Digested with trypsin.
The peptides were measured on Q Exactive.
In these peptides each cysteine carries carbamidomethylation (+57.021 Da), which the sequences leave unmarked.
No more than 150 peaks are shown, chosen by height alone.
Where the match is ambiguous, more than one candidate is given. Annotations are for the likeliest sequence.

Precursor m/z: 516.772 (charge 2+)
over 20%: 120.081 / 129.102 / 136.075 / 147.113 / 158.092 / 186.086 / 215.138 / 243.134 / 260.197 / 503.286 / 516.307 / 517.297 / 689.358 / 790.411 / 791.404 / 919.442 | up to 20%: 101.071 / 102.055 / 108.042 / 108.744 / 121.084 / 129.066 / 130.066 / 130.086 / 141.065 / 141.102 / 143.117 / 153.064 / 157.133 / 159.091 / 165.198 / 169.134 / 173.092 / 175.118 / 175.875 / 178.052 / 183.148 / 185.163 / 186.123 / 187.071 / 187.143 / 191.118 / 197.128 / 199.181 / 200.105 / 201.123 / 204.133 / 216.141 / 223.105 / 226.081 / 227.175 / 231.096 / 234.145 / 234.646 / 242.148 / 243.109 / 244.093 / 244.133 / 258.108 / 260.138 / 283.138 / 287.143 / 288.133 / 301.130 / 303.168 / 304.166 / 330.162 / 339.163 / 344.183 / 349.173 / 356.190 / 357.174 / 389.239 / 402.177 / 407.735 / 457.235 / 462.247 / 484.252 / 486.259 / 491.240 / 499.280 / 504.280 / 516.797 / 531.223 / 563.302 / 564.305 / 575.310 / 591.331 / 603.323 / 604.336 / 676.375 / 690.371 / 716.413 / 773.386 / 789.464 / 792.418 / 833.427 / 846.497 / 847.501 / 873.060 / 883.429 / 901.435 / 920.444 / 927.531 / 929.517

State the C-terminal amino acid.
Lysine, symbol K.

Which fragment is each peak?
215.138	a2
790.411	y6
243.134	b2
129.102	y1-H2O
147.113	y1
919.442	y7
689.358	y5
503.286	y4
260.197	y2
102.055	E immonium
901.435	y7-H2O
130.086	y1-NH3
531.223	int(ETWN)
920.444	y7 isotope
288.133	int(TW)
244.093	int(NE)
357.174	int(NEL)
773.386	y6-NH3
216.141	a2 isotope
301.130	int(WN)
389.239	y3
486.259	y4-NH3
344.183	b3
260.138	int(TW-CO)
159.091	W immonium
231.096	int(ET)
226.081	int(NE-H2O)
402.177	int(TWN)

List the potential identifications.
LETWNELK (confidence 99%)

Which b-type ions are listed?
b2 and b3.

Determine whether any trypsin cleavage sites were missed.
Zero missed sites.

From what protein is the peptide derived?
Uncharacterized protein YuaE (yuaE, O32078), residues 9 to 16.

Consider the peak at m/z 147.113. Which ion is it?
Identity of m/z 147.113: y1 - the last residue (K), charge 1+.